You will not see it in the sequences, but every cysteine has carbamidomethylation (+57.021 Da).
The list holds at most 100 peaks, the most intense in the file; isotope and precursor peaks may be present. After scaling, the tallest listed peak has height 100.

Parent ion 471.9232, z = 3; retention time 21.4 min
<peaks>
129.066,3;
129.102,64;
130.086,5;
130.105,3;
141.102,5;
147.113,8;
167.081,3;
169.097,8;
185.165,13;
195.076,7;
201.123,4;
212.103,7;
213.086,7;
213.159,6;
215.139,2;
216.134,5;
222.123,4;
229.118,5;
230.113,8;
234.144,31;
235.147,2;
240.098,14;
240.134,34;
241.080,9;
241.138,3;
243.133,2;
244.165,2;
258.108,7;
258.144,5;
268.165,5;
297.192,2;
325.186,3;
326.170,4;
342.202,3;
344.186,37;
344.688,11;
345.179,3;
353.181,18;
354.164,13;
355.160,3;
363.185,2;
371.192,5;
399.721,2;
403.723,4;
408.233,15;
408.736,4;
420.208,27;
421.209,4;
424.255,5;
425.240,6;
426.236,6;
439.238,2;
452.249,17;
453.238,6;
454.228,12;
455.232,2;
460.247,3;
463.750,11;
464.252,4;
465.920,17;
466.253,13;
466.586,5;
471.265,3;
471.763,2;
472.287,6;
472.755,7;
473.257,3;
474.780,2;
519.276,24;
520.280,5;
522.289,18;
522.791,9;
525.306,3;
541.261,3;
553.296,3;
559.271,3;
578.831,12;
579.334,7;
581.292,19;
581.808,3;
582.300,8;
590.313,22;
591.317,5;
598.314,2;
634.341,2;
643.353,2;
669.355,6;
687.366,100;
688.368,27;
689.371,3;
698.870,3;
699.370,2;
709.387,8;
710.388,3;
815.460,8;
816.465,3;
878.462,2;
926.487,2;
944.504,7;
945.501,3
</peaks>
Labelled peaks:
147.113	y1
234.144	y2
363.185	y3
420.208	y4
519.276	y5
590.313	y6
687.366	y7
344.186	y7 2+
815.460	y8
408.233	y8 2+
944.504	y9
522.289	y10 2+
578.831	y11 2+
643.353	y12 2+
258.108	b2
371.192	b3
129.102	y1-H2O
130.086	y1-NH3
216.134	y2-H2O
345.179	y3-H2O
669.355	y7-H2O
399.721	y8-NH3 2+
926.487	y9-H2O
463.750	y9-H2O 2+
240.098	b2-H2O
241.080	b2-NH3
353.181	b3-H2O
354.164	b3-NH3
452.249	b4-H2O
453.238	b4-NH3
581.292	b5-H2O
709.387	b6-H2O
403.723	b7-H2O 2+
878.462	b8-NH3
439.238	b8-H2O 2+
581.808	b11-H2O 2+
230.113	a2
465.920	prec-H2O 3+
141.102	int. PA-CO
169.097	int. PA
185.165	int. LV-CO
201.123	int. VE-CO
213.159	int. LV
215.139	int. EL-CO
229.118	int. VE
240.134	int. EK-H2O
243.133	int. EL
258.144	int. EK
268.165	int. PAV
297.192	int. KPA
325.186	int. PAVG
342.202	int. ELV
426.236	int. EKPA
454.228	int. PAVGE
541.261	int. PAVGES
130.105	y1-H2O iso1
235.147	y2 iso1
241.138	int. EK-H2O iso1
344.688	y7 2+ iso1
408.736	y8 2+ iso1
421.209	y4 iso1
455.232	int. PAVGE iso1
464.252	y9-H2O 2+ iso1
466.253	prec-H2O 3+ iso1
466.586	prec-H2O 3+ iso2
520.280	y5 iso1
522.791	y10 2+ iso1
579.334	y11 2+ iso1
582.300	b5-H2O iso1
591.317	y6 iso1
688.368	y7 iso1
689.371	y7 iso2
710.388	b6-H2O iso1
816.465	y8 iso1
945.501	y9 iso1
Candidate: QELVEKPAVGESK
Confidence: confident
Modified residues: none | Formula: C61H104N16O22 | Calculated mass: 1412.7511 Da | Backbone bonds with an ion: 12 of 12

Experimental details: Sample details: run type: standard. These are HCD spectra. Material: synthetic peptides.